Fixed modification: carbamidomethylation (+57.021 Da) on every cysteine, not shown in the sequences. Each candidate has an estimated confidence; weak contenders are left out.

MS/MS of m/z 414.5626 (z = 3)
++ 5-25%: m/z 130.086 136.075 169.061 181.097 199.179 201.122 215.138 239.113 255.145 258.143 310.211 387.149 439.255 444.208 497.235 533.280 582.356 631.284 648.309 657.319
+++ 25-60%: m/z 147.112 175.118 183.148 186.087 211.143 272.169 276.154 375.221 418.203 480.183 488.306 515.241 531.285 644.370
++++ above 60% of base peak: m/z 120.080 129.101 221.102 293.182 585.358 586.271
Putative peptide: KAEDAAAPIVEK, probability 99%
Calculated monoisotopic mass: 1240.6663 Da | Precursor error: -0.3 ppm | Backbone bonds with an ion: 7 of 11 | Observed mass: 1240.666 Da
Peak assignments: 147.112 y1, 276.154 y2, 375.221 y3, 488.306 y4, 585.358 y5, 293.182 y5^2, 444.208 b4, 515.241 b5, 657.319 b7, 129.101 y1-18, 130.086 y1-17, 258.143 y2-18, 497.235 b5-18, 310.211 internal-PIV, 387.149 internal-AEDA, 439.255 internal-PIVE

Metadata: The material is from Caenorhabditis elegans. Sample details: material: embryos; treatment: heat stress (26 °C); extract: GFP-Trap immunoprecipitation. Protein digestion was performed with trypsin. MS/MS on Orbitrap Exploris 480, fragmentation by HCD.